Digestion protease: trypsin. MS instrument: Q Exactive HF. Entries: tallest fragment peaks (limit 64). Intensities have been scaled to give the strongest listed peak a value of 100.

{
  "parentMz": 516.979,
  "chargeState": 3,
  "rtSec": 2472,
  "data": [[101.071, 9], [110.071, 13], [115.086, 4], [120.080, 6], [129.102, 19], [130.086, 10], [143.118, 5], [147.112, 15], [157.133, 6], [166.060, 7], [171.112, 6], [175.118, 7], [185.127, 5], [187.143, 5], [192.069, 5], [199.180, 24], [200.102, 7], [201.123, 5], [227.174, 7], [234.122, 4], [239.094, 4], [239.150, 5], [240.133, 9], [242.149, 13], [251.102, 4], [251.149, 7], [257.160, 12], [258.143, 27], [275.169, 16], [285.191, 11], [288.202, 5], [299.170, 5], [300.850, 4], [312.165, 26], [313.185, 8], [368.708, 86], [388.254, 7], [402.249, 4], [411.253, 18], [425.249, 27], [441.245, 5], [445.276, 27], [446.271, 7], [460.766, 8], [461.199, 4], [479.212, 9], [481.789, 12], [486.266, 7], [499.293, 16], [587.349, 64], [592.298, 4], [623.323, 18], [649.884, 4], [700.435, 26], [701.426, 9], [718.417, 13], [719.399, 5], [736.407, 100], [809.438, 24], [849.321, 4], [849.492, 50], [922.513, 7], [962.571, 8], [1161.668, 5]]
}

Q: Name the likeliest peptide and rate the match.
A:
- IHRLTDILAAGLQK (prob. 0.99)

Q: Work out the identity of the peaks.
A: b6 at 736.407 | b6^2+ at 368.708 | y6 at 587.349 | b7 at 849.492 | b7^2+ at 425.249 | y4 at 445.276 | y2-17 at 258.143 | y7 at 700.435 | IL-28 internal at 199.180 | y1-18 at 129.102 | y2 at 275.169 | y1 at 147.112 | immonium H at 110.071 | LQ internal at 242.149 | y13^2+ at 718.417 | y2-18 at 257.160 | b8^2+ at 481.789 | y1-17 at 130.086 | immonium Q at 101.071 | b8 at 962.571 | LAAG internal at 313.185 | IL internal at 227.174 | RLTD internal at 486.266 | b2 at 251.149 | y3 at 388.254 | AAG internal at 200.102 | GL internal at 171.112 | LA-28 internal at 157.133 | GL-28 internal at 143.118 | LA internal at 185.127 | b11 at 1161.668 | GLQ internal at 299.170 | y12^2+ at 649.884

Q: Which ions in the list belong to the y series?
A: y1, y2, y3, y4, y6, y7, y12 and y13.